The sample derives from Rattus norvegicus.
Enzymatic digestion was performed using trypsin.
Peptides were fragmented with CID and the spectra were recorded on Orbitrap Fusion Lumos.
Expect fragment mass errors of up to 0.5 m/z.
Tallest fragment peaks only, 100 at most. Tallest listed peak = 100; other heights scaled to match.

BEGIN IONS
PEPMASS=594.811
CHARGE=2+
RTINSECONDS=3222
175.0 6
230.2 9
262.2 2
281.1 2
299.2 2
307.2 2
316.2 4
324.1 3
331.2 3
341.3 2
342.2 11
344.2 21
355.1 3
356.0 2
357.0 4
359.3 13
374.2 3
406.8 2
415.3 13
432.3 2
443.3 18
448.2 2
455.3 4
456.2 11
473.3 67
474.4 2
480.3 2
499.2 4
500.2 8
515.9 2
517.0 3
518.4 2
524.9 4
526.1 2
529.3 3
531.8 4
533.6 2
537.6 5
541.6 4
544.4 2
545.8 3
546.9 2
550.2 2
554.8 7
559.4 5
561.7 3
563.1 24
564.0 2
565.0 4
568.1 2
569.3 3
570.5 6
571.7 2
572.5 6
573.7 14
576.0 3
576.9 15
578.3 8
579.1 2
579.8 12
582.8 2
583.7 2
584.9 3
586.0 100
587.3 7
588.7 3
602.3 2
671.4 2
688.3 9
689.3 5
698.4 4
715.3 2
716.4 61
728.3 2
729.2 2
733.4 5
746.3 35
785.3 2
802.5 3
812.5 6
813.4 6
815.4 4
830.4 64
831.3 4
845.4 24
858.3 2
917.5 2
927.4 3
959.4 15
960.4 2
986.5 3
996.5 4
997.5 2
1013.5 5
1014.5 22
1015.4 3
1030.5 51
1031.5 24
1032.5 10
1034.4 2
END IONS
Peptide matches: {"[TMT6plex]-NVGSENPSR": 0.99}
Mods: a TMT 6/10/11-plex tag on the N-terminus; Share of listed intensity explained: 62%; Backbone bonds with an ion: 8 of 8; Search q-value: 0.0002; Cleavage: one end was not made by the enzyme
Fragment matches: y1 175.0, y2 262.2, a1 316.2, y3-17 342.2, b1 344.2, y3 359.3, a2 415.3, b2 443.3, y4-18 455.3, y4-17 456.2, y4 473.3, y4 13C 474.4, b3 500.2, a4 559.4, b4-18 569.3, parent-18^2+ 586.0, b4 587.3, y5 602.3, a5 688.3, b5-18 698.4, b5 716.4, y7-18 728.3, y7 746.3, a6 802.5, b6-18 812.5, b6-17 813.4, b6 830.4, b6 13C 831.3, y8 845.4, a8 986.5, b8-18 996.5, b8 1014.5, b8 13C 1015.4